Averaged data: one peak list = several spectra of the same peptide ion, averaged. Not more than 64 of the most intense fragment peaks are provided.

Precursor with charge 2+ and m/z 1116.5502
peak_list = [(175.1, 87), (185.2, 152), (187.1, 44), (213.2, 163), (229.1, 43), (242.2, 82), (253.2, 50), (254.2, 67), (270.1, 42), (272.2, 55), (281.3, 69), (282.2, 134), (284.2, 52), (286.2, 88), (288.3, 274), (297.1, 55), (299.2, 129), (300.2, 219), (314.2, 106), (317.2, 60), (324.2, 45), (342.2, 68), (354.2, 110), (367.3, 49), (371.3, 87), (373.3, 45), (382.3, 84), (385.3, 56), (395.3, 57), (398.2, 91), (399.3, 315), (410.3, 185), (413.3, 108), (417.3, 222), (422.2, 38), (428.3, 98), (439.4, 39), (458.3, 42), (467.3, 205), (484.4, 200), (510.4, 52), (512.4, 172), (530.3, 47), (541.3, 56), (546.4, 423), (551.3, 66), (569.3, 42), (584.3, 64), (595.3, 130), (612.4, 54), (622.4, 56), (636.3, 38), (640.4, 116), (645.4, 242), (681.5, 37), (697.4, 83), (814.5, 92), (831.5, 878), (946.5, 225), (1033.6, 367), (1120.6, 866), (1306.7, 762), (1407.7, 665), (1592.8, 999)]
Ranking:
1. LVEGLQGQTWSSDWVEELR, probability 99%
Modified residues: none
Molecular formula: C99H150N26O33
Intensity explained: 73%
Bond coverage: 17 of 18
Order taken from the database: L1-V2
Marked peaks: 175.1 [y1], 288.3 [y2], 417.3 [y3], 546.4 [y4], 645.4 [y5], 831.5 [y6], 946.5 [y7], 1033.6 [y8], 1120.6 [y9], 1306.7 [y10], 1407.7 [y11], 1592.8 [y13], 213.2 [b2], 342.2 [b3], 399.3 [b4], 512.4 [b5], 640.4 [b6], 697.4 [b7], 814.5 [y6-17], 324.2 [b3-18], 382.3 [b4-17], 622.4 [b6-18], 185.2 [a2], 314.2 [a3], 371.3 [a4], 484.4 [a5], 612.4 [a6]

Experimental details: Sample: Rattus norvegicus. These are CID spectra. Fragment m/z values are accurate only to about 0.5.